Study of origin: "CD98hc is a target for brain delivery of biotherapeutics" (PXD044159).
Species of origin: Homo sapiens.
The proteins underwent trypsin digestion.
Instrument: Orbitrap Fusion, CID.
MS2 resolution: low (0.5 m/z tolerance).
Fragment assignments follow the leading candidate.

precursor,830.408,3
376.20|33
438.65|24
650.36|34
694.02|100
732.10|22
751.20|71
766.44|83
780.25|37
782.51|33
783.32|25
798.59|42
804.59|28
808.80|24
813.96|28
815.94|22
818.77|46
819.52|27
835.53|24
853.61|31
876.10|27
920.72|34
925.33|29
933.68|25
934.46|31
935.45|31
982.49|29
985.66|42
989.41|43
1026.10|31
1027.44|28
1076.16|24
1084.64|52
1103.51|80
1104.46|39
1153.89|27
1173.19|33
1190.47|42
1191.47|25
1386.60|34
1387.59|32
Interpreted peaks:
| m/z | ion |
|---|---|
| 438.65 | b6^2+ |
| 650.36 | b10^2+ |
| 694.02 | y11^2+ |
| 732.10 | b11^2+ |
| 751.20 | y12^2+ |
| 853.61 | b13^2+ |
| 989.41 | b7 |
| 1026.10 | b16-18^2+ |
| 1027.44 | y8 |
| 1084.64 | b17^2+ |
| 1103.51 | b8 |
| 1104.46 | b8 isotope |
| 1190.47 | y9 |
| 1191.47 | y9 isotope |
| 1386.60 | y11 |
| 1387.59 | y11 isotope |
ID: (+229.16)-MVMNNGLNPVYNEESFVFR
Confidence: 0.90
Mods: a TMT 6/10/11-plex tag on the N-terminus
Intensity explained: 47%
Backbone bonds with an ion: 7 of 18
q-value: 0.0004
Source protein: 1-phosphatidylinositol 4,5-bisphosphate phosphodiesterase beta-4 (PLCB4, Q15147)
Protein positions: 742-760
Observed mass: 2488.202 Da